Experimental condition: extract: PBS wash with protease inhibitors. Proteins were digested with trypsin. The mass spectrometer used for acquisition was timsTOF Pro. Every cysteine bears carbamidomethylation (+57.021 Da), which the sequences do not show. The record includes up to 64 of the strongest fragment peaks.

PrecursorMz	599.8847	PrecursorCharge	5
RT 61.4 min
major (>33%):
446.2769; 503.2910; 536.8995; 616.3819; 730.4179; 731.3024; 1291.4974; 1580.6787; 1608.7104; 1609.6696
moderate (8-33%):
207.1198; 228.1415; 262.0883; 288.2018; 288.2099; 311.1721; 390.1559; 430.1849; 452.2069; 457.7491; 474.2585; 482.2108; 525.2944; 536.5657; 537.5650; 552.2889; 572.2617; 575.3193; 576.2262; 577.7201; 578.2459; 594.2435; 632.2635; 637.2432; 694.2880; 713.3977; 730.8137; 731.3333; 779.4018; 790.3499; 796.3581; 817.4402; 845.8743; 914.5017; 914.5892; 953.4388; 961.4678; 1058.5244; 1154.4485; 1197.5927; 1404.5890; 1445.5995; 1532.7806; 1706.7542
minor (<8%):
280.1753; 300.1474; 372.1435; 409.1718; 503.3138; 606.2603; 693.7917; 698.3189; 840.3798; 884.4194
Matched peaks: [(288.2018, "y2 +LR"), (446.2769, "y4 +TG"), (503.2910, "y5 +G"), (616.3819, "y6 +L"), (730.4179, "y7 +N"), (817.4402, "y8 +S"), (914.5017, "y9 +P"), (457.7491, "y9++"), (953.4388, "y25+++"), (390.1559, "b3 +HN(+0.98)H"), (594.2435, "b5 +GF"), (1154.4485, "b9"), (577.7201, "b9++"), (1291.4974, "b10 +H"), (1404.5890, "b11 +L"), (731.3024, "b12++ +G"), (1608.7104, "b13 +F"), (536.8995, "b13+++"), (884.4194, "b23+++"), (713.3977, "y7-NH3"), (372.1435, "b3-H2O"), (576.2262, "b5-H2O"), (637.2432, "b10-H2O++"), (693.7917, "b11-H2O++"), (694.2880, "b11-NH3++"), (845.8743, "b14-NH3++"), (1580.6787, "a13")]
Peptide call: HN(+0.98)HGFMWNEHLGFVLTCPSNLGTGLR
Est. probability: 95%
Chemical formula: C133H195N39O37S2
Calculated monoisotopic mass: 2994.4018 Da
Mass error: -4.9 ppm
Cleavages seen: 16 of 25
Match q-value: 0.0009
Observed mass: 2994.387 Da